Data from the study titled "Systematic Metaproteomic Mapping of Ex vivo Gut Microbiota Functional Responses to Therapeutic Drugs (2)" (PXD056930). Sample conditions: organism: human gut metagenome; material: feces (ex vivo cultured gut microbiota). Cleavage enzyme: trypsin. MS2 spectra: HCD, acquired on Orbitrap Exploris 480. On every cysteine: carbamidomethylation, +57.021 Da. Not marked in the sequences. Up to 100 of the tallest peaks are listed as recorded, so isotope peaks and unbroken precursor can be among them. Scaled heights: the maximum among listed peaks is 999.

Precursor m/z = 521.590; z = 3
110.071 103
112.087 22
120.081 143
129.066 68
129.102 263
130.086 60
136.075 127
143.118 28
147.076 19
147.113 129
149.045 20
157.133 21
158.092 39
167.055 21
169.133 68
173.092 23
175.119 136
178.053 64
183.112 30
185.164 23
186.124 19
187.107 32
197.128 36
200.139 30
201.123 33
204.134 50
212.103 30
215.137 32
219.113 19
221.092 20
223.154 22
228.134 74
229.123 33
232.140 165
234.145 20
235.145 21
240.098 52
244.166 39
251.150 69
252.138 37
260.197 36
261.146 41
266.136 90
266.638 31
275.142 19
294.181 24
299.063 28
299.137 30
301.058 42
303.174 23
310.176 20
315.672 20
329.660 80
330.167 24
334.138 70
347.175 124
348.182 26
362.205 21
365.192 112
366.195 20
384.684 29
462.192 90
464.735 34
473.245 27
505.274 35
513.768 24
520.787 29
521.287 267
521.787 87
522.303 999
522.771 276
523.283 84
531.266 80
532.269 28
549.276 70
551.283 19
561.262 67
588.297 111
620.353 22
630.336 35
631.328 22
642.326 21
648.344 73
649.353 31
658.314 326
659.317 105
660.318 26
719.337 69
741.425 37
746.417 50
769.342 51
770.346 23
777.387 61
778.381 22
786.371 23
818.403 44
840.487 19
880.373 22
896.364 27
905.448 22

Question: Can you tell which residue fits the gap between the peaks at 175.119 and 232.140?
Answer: The separation is 57.021, consistent with glycine (G) at residue mass 57.021.

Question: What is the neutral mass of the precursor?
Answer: The value is 1561.748 Da, the product of (m/z − 1.00728) and 3.

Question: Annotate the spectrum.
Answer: {"175.119": "y1 +R", "232.140": "y2 +G", "462.192": "y4 +DD", "561.262": "y5 +V", "658.314": "y6 +P", "329.660": "y6++", "786.371": "y7 +Q", "251.150": "b2 +HL", "365.192": "b3 +N", "549.276": "b5 +PS", "275.142": "b5++", "648.344": "b6 +V", "777.387": "b7 +E", "905.448": "b8 +Q", "551.283": "b10++ +PV", "158.092": "y1-NH3", "769.342": "y7-NH3", "384.684": "y7-H2O++", "531.266": "b5-H2O", "266.136": "b5-H2O++", "630.336": "b6-H2O", "315.672": "b6-H2O++", "223.154": "a2", "620.353": "a6", "299.137": "NPS internal", "110.071": "immonium H", "112.087": "immonium R-NH3", "266.638": "b5-H2O++ 13C", "366.195": "b3 13C", "532.269": "b5-H2O 13C", "649.353": "b6 13C", "659.317": "y6 13C", "660.318": "y6 13C2", "770.346": "y7-NH3 13C"}

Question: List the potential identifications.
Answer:
1. HLNPSVEQPVDDGR (prob. 99%)

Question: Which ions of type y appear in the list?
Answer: y1, y2, y4, y5, y6 and y7.

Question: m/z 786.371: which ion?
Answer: That's y7 at m/z 786.371, in other words the last 7 residues (QPVDDGR), charge 1+.

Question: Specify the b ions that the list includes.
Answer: b2, b3, b5, b6, b7, b8 and b10.

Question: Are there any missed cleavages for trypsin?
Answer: No site was missed.